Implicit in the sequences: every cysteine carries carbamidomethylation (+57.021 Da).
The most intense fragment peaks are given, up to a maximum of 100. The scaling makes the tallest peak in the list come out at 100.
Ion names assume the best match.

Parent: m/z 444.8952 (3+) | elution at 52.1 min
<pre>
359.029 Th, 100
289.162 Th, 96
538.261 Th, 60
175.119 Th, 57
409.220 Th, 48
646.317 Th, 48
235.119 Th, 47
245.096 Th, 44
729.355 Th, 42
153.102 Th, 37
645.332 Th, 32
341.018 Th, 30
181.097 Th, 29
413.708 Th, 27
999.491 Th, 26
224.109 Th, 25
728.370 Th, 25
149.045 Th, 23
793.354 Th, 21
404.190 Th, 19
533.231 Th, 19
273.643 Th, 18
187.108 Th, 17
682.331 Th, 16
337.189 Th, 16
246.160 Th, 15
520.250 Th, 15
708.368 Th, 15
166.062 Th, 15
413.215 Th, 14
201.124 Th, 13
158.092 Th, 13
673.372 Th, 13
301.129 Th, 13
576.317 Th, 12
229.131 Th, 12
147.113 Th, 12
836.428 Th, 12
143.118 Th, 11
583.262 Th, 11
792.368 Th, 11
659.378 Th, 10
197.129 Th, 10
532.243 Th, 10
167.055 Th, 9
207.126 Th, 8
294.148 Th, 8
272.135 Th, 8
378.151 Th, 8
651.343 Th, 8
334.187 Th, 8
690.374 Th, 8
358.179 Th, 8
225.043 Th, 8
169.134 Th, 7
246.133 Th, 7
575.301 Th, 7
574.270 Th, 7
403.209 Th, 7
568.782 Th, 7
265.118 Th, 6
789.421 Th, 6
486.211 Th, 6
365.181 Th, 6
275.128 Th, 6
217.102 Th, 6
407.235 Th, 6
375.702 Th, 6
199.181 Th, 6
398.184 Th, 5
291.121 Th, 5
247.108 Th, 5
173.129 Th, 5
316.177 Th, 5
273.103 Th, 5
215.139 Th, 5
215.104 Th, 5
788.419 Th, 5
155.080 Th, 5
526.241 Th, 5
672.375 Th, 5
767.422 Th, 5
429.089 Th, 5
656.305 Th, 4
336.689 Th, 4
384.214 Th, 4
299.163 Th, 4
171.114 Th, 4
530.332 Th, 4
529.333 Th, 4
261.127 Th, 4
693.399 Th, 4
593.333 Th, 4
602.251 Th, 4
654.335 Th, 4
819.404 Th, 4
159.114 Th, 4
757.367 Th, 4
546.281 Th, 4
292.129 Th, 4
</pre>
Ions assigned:
| m/z | ion |
|---|---|
| 175.119 | y1 +R |
| 246.160 | y2 +A |
| 409.220 | y3 +Y |
| 538.261 | y4 +E |
| 651.343 | y5 +L |
| 708.368 | y6 +G |
| 836.428 | y7 +Q |
| 999.491 | y8 +Y |
| 568.782 | y9++ +H |
| 197.129 | b2 +VP |
| 334.187 | b3 +H |
| 682.331 | b6 +YQG |
| 158.092 | y1-NH3 |
| 229.131 | y2-NH3 |
| 520.250 | y4-H2O |
| 819.404 | y7-NH3 |
| 316.177 | b3-H2O |
| 169.134 | a2 |
| 654.335 | a6 |
| 398.184 | internal-PHY |
| 486.211 | internal-HYQG |
| 526.241 | internal-PHYQ |
| 583.262 | internal-PHYQG |
Peptide: VPHYQGLEYAR 0.99
Modifications: none | Chemical formula: C61H89N17O17 | Matched intensity: 25% | Bond coverage: 9 of 10 | Stretches of unproven order: V1-P2

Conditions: The biological source of the sample is Bombyx mori. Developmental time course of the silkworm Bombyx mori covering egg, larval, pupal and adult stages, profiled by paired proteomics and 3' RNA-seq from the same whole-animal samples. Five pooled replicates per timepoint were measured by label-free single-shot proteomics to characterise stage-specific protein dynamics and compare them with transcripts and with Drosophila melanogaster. The protease used was trypsin. The instrument in this experiment was Orbitrap Exploris 480; ions were fragmented by HCD.